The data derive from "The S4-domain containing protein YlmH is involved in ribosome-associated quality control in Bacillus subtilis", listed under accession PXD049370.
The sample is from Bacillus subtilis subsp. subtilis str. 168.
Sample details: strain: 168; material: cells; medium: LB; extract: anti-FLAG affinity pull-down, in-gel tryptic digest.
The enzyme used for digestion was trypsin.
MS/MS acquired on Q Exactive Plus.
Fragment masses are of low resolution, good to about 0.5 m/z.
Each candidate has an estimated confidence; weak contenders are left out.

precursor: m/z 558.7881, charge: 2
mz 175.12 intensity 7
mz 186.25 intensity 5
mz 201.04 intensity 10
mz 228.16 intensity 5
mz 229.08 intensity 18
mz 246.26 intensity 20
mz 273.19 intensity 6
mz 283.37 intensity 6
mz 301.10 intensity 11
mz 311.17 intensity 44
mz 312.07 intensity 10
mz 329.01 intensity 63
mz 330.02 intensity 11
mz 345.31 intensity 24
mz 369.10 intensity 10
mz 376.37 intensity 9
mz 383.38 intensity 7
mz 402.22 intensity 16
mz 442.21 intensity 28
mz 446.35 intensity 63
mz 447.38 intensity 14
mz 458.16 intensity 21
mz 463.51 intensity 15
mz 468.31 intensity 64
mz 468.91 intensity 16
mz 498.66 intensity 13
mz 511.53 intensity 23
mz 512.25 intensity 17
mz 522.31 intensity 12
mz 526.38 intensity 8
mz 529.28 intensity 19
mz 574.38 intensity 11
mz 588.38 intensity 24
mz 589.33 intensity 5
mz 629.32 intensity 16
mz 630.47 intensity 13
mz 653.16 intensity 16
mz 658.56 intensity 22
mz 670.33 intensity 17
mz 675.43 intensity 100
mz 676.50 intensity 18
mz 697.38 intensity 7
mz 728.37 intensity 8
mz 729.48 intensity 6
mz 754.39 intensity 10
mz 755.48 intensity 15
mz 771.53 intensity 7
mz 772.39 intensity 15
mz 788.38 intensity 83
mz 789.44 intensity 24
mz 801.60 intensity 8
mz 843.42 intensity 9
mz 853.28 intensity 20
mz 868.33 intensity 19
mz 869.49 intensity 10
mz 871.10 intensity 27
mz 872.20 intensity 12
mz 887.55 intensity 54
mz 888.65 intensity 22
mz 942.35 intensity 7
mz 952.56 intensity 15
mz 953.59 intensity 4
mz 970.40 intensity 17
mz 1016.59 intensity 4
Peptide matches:
1. [+27.9949]-YHLSGEGVVK (fairly confident, 90%)
Precursor mass error: +0.5 ppm
Explained intensity: 50%
From protein: Enolase (eno, P37869)
Measured neutral mass: 1115.562 Da
Order not fixed by the main ion series: G5-E6
Ion assignments:
mz,ion
246.26,y2 +VK
345.31,y3 +V
402.22,y4 +G
588.38,y6 +GE
675.43,y7 +S
788.38,y8 +L
463.51,y9++ +H
329.01,b2 +[+27.9949]-YH
442.21,b3 +L
529.28,b4 +S
772.39,b7 +GEG
970.40,b9 +VV
228.16,y2-H2O
229.08,y2-NH3
771.53,y8-NH3
311.17,b2-H2O
697.38,b6-H2O
754.39,b7-H2O
853.28,b8-H2O
952.56,b9-H2O
301.10,a2
942.35,a9
589.33,y6 iso1
676.50,y7 iso1
789.44,y8 iso1
953.59,b9-H2O iso1